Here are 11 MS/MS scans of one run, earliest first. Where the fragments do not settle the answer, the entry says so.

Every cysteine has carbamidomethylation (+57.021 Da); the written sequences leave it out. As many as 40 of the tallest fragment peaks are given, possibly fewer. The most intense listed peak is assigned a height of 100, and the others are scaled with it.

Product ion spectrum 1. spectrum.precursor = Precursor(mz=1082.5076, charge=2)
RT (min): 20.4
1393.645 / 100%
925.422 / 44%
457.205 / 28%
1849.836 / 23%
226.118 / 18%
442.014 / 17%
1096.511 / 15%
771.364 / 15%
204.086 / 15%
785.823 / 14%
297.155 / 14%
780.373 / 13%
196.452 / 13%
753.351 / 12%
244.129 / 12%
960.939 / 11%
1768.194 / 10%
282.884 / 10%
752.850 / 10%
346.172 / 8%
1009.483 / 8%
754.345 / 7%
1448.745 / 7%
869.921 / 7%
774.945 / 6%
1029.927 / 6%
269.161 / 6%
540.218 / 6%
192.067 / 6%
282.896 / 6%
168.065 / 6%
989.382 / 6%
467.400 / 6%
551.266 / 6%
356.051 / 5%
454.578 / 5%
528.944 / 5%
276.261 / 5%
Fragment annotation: 226.12 (b3-H2O) | 244.13 (b3) | 297.16 (b4-H2O) | 457.21 (internal PSSGQ) | 551.27 (y5) | 753.35 (b9-H2O) | 754.35 (b9-NH3) | 771.36 (b9) | 780.37 (y8) | 925.42 (y19^2+) | 960.94 (y20^2+) | 1009.48 (y10) | 1096.51 (y11) | 1393.65 (y14) | 1849.84 (y19)
Peptide: AATAPSSGQPEASTQGTASSTEK
Assignment confidence: 0.90
Alternatives: none close
Theoretical neutral mass: 2162.9927 Da
Source protein: Pre-B-cell leukemia homeobox interacting protein 1b (pbxip1b, A0A671X7R4)
Organism: Sparus aurata
Measured neutral mass: 2163.001 Da

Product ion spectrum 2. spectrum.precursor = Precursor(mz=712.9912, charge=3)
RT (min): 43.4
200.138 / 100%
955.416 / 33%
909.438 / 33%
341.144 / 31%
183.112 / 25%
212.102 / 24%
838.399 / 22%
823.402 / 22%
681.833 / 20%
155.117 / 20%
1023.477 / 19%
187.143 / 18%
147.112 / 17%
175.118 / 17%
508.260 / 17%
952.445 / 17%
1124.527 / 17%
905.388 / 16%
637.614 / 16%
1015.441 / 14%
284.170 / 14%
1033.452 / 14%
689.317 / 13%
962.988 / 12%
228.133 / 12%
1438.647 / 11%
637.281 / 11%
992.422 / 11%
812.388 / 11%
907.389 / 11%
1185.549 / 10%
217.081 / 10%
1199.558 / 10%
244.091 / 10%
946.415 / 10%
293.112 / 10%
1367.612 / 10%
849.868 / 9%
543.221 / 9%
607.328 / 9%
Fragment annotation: 147.11 (y1) | 200.14 (a2) | 212.10 (internal PN) | 217.08 (internal ES) | 228.13 (b2) | 244.09 (internal NE) | 284.17 (y2) | 341.14 (internal PNE) | 508.26 (y4) | 543.22 (internal PNEMA) | 607.33 (y5) | 637.28 (y17^3+) | 637.61 (y17^3+ 13C) | 823.40 (y7) | 849.87 (y15^2+) | 946.42 (y17-H2O^2+) | 952.45 (y8) | 955.42 (y17^2+) | 1023.48 (y9) | 1124.53 (y10) | 1367.61 (y12) | 1438.65 (y13)
Peptide: NLPNEMANETAESEVSHHK
Assignment confidence: 0.99
Alternatives: none close
Theoretical neutral mass: 2135.9542 Da
Source protein: Crystallin beta-gamma domain containing 1a (crybg1a, A0A671W128)
Organism: Sparus aurata
Measured neutral mass: 2135.952 Da

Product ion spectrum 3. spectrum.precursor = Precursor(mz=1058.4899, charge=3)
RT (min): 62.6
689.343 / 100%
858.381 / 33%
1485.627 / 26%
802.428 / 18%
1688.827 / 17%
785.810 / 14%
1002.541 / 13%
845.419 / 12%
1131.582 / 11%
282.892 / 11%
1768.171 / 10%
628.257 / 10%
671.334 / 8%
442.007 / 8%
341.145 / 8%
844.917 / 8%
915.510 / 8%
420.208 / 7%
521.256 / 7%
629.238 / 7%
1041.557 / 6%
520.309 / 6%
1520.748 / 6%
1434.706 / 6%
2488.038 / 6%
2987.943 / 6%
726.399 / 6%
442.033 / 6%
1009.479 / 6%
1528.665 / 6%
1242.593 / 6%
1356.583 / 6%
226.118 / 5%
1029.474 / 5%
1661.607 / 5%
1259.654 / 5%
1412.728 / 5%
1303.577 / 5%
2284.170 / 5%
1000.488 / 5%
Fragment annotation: 226.12 (internal PQ) | 341.15 (internal PQD) | 420.21 (y4) | 521.26 (y5) | 628.26 (internal PQDSAE) | 629.24 (internal PDESAE) | 671.33 (y7-H2O) | 689.34 (y7) | 802.43 (y8) | 844.92 (y17^2+) | 845.42 (y17^2+ 13C) | 858.38 (b8) | 915.51 (y9) | 1002.54 (y10) | 1131.58 (y11) | 1259.65 (y12) | 1356.58 (b13) | 1485.63 (b14) | 1520.75 (y15) | 1688.83 (y17)
Peptide: KTPDESAEPQDSAEPASSSQESLLPATDASK
Assignment confidence: 0.90
Alternatives: none close
Theoretical neutral mass: 3172.4532 Da
Source protein: La ribonucleoprotein 1B (larp1b, A0A671XEP1)
Organism: Sparus aurata
Measured neutral mass: 3172.448 Da

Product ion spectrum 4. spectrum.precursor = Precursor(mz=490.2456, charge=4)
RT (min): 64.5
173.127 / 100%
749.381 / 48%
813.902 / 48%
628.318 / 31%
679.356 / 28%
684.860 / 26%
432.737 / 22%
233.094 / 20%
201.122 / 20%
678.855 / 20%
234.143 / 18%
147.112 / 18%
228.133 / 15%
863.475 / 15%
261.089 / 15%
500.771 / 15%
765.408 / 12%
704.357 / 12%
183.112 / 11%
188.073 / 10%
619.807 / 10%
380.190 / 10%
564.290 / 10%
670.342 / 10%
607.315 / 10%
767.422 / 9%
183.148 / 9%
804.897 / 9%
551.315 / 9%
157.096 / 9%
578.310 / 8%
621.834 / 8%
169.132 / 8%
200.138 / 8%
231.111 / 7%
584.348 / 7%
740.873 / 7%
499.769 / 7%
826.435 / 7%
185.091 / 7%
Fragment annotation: 147.11 (y1) | 157.10 (internal SP-CO) | 173.13 (a2) | 183.11 (b2-H2O) | 185.09 (internal SP) | 201.12 (b2) | 233.09 (internal ME-CO) | 261.09 (internal ME) | 499.77 (y8^2+) | 564.29 (y9^2+) | 584.35 (y5) | 619.81 (y10-NH3^2+) | 628.32 (y10^2+) | 684.86 (y11^2+) | 740.87 (y12-NH3^2+) | 749.38 (y12^2+) | 804.90 (y13-H2O^2+) | 813.90 (y13^2+)
Peptide: SLMEEIQEREESPRPK
Assignment confidence: 0.99
Alternatives: none close
Theoretical neutral mass: 1956.9575 Da
Source protein: Echinoderm microtubule-associated protein-like 4 (LOC115597163, A0A671XXX1)
Organism: Sparus aurata
Measured neutral mass: 1956.953 Da
Probable second peptide in the scan: LNLEHIATSSAVSK (3+, m/z 490.60): 228.13 (b2) | 234.14 (y2) | 578.31 (y6) | 607.32 (b5) | 679.36 (y7) | 863.48 (y9)

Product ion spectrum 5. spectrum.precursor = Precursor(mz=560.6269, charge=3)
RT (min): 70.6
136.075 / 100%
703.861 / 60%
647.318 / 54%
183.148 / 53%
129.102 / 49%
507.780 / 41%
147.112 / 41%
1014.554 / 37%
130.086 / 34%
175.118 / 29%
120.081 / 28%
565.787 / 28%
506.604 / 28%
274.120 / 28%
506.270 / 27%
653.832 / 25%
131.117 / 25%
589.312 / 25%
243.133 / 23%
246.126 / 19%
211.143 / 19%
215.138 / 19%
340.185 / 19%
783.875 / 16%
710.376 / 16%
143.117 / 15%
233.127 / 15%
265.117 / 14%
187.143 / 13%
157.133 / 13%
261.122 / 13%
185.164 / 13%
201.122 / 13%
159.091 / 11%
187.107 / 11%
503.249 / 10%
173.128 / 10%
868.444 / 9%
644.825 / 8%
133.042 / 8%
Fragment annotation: 129.10 (y1-H2O) | 130.09 (y1-NH3) | 136.08 (imm(Y)) | 147.11 (y1) | 233.13 (a2) | 261.12 (b2) | 340.19 (internal PIE) | 503.25 (b4) | 506.27 (y13^3+) | 506.60 (y13^3+ 13C) | 507.78 (y9^2+) | 589.31 (y10^2+) | 644.83 (y11-H2O^2+) | 653.83 (y11^2+) | 710.38 (y12^2+) | 1014.55 (y9)
Peptide: YPIEYPESDRAVLK
Assignment confidence: 0.90
Alternatives: none close
Theoretical neutral mass: 1678.8566 Da
Source protein: PARP catalytic domain-containing protein (A0A671XHZ7)
Organism: Sparus aurata
Measured neutral mass: 1678.859 Da

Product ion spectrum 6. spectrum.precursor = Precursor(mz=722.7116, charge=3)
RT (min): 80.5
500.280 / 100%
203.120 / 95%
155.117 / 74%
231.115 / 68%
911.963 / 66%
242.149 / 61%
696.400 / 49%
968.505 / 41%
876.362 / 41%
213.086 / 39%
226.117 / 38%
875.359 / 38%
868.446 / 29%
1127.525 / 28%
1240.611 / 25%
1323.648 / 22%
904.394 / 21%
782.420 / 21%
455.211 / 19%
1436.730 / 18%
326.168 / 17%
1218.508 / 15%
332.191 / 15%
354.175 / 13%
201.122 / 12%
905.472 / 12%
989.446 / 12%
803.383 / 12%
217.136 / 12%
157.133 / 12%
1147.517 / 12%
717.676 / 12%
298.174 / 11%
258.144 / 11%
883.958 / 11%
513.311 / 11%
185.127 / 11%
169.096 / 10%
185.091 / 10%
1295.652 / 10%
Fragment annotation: 169.10 (internal PA) | 185.09 (internal PD-CO) | 201.12 (internal IS) | 203.12 (a2) | 213.09 (internal PD) | 226.12 (internal PAG) | 231.12 (b2) | 258.14 (y2-NH3) | 332.19 (y3) | 354.18 (internal PAGQ) | 500.28 (y5) | 696.40 (y7) | 782.42 (y15^2+) | 868.45 (y17^2+) | 911.96 (y18^2+) | 968.51 (y19^2+)
Peptide: VMISGDAVLRPDTDPVPAGQK
Assignment confidence: 0.90
Alternatives: none close
Theoretical neutral mass: 2165.1151 Da
Source protein: Cytosolic 5'-nucleotidase 1B-like (LOC115586106, A0A671YJJ7)
Organism: Sparus aurata
Measured neutral mass: 2165.113 Da

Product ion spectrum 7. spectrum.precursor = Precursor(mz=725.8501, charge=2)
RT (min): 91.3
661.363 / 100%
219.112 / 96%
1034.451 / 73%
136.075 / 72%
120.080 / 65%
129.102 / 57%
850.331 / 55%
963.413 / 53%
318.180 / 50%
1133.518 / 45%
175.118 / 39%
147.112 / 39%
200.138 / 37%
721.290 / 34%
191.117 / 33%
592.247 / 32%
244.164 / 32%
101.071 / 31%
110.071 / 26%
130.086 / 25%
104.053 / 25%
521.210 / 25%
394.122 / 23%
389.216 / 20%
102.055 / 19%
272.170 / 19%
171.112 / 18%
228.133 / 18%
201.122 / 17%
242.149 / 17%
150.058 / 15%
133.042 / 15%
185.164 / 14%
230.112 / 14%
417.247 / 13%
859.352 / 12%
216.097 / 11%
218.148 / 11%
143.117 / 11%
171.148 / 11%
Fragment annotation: 102.06 (imm(E)) | 120.08 (imm(F)) | 133.04 (imm(C(cam))) | 143.12 (internal VA-CO) | 171.11 (internal VA) | 175.12 (y1) | 191.12 (a2) | 219.11 (b2) | 318.18 (b3) | 417.25 (b4) | 521.21 (y4) | 592.25 (y5) | 721.29 (y6) | 850.33 (y7) | 963.41 (y8) | 1034.45 (y9) | 1133.52 (y10)
Peptide: AFVVALEEAGCER
Assignment confidence: 0.99
Alternatives: none close
Theoretical neutral mass: 1449.6922 Da
Source protein: RNA helicase (IFIH1, A0A671XWD1)
Organism: Sparus aurata
Measured neutral mass: 1449.686 Da

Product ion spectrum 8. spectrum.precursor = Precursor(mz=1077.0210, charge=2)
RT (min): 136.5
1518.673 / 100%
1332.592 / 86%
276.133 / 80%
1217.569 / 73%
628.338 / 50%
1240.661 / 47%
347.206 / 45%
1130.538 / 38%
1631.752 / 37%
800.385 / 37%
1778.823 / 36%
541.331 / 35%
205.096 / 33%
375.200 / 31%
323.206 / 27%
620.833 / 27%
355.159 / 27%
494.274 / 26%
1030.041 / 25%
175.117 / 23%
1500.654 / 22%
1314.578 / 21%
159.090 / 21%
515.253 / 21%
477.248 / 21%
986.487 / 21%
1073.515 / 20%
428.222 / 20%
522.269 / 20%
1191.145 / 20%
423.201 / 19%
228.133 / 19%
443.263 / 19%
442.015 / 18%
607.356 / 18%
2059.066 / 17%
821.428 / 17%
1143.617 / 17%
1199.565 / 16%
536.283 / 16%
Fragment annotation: 159.09 (imm(W)) | 205.10 (b2) | 228.13 (internal GAV) | 276.13 (b3) | 347.21 (a4) | 375.20 (b4) | 428.22 (y4) | 494.27 (a5) | 515.25 (y5) | 522.27 (b5) | 628.34 (y6) | 800.39 (y8) | 821.43 (b7) | 986.49 (y10) | 1073.52 (y11) | 1130.54 (y12) | 1199.57 (y13-H2O) | 1217.57 (y13) | 1314.58 (y14-H2O) | 1332.59 (y14) | 1500.65 (y15-H2O) | 1518.67 (y15) | 1631.75 (y16) | 1778.82 (y17)
Peptide: FGAVFLWDSGSSVGDLSGHSK
Assignment confidence: 0.99
Alternatives: none close
Theoretical neutral mass: 2152.0225 Da
Source protein: WD repeat domain 1 (WDR1, A0A671UFB5)
Organism: Sparus aurata
Measured neutral mass: 2152.027 Da

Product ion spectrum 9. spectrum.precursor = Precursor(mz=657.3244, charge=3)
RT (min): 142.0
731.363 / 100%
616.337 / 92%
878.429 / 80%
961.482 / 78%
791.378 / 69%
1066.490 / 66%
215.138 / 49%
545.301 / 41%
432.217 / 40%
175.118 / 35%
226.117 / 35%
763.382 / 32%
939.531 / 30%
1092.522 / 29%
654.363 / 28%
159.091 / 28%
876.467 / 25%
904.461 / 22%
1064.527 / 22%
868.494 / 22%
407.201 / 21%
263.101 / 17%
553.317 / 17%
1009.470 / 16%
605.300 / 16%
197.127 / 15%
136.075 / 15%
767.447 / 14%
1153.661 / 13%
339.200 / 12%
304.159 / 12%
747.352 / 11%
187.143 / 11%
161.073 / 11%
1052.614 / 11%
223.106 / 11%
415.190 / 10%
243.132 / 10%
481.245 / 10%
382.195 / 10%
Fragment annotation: 136.08 (imm(Y)) | 159.09 (imm(W)) | 175.12 (y1) | 223.11 (a2) | 263.10 (internal FD) | 304.16 (y2) | 407.20 (b3) | 415.19 (y3-NH3) | 432.22 (y3) | 481.25 (b8^2+) | 545.30 (y4) | 605.30 (b5) | 616.34 (y5) | 731.36 (y6) | 763.38 (a6) | 791.38 (b6) | 876.47 (a7) | 878.43 (y7) | 904.46 (b7) | 961.48 (b8) | 1009.47 (y8) | 1064.53 (a9) | 1066.49 (y9) | 1092.52 (b9)
Peptide: SYRPTWIGMFDAIQER
Assignment confidence: 0.99
Alternatives: none close
Theoretical neutral mass: 1968.9516 Da
Source protein: Galactose-specific lectin nattectin-like (LOC115584950, A0A671U4T8)
Organism: Sparus aurata
Measured neutral mass: 1968.951 Da
Probable second peptide in the scan: EISPQLFTIATLTGHAIR (3+, m/z 656.70): 243.13 (b2) | 553.32 (y5) | 654.36 (y6) | 767.45 (y7) | 868.49 (y8) | 939.53 (y9) | 1052.61 (y10) | 1153.66 (y11)

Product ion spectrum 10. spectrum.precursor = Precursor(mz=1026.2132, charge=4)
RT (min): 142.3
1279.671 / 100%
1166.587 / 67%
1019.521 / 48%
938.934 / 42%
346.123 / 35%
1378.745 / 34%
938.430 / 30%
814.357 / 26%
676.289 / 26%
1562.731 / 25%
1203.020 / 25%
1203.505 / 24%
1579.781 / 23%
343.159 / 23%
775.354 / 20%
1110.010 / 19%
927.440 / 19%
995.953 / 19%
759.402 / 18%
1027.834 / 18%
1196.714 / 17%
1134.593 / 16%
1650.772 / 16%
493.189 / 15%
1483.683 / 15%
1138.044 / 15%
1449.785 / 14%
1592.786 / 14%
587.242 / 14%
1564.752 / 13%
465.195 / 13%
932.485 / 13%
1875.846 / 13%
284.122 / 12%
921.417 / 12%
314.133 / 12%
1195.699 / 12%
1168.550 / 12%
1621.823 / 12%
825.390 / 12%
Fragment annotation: 314.13 (internal PES) | 343.16 (internal NID) | 346.12 (b3) | 465.20 (a4) | 493.19 (b4) | 814.36 (y7) | 825.39 (y14^2+) | 927.44 (y8) | 938.43 (y16^2+) | 938.93 (y16^2+ 13C) | 1483.68 (y26^2+) | 1562.73 (y13) | 1875.85 (y16)
Peptide: TEDFPSGSGGSNSATVYNIDINPESPDFYLIGHCIDGR
Assignment confidence: 0.60
Alternatives: none close
Measured neutral mass: 4100.824 Da

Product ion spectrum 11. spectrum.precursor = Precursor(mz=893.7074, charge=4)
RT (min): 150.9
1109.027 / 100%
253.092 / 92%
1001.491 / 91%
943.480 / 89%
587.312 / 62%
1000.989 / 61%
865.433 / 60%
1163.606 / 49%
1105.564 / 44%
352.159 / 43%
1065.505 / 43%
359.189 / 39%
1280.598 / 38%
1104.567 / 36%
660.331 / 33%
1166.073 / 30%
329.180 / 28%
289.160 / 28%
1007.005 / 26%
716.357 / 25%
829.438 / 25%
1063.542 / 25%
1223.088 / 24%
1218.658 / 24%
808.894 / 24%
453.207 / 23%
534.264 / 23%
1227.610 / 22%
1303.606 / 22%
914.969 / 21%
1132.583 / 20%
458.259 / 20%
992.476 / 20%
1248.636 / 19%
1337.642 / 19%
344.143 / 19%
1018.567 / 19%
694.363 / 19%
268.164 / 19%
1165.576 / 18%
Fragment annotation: 289.16 (y2) | 329.18 (internal ISQ) | 344.14 (internal LDD) | 359.19 (b4) | 458.26 (b5) | 660.33 (y5) | 694.36 (y11^2+) | 808.89 (y13^2+) | 865.43 (y14^2+) | 914.97 (y15^2+) | 943.48 (y16^2+) | 992.48 (y17-NH3^2+) | 1000.99 (y17^2+) | 1001.49 (y17^2+ 13C) | 1065.51 (y18^2+) | 1109.03 (y19^2+) | 1165.58 (y20^2+) | 1166.07 (y20^2+ 13C) | 1223.09 (y21^2+) | 1280.60 (y22^2+)
Peptide: VSTAVISQLLDDLSEDGVLNDLERESILEENR
Assignment confidence: 0.90
Alternatives: none close
Theoretical neutral mass: 3570.7901 Da
Source protein: CARD domain-containing protein (A0A671UWN0)
Organism: Sparus aurata
Measured neutral mass: 3570.800 Da

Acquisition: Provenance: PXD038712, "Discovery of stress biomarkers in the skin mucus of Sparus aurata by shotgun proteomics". Species: Sparus aurata. Recorded for this sample: material: skin mucus; treatment: hypoxia. The protease here was trypsin. Recorded on Q Exactive.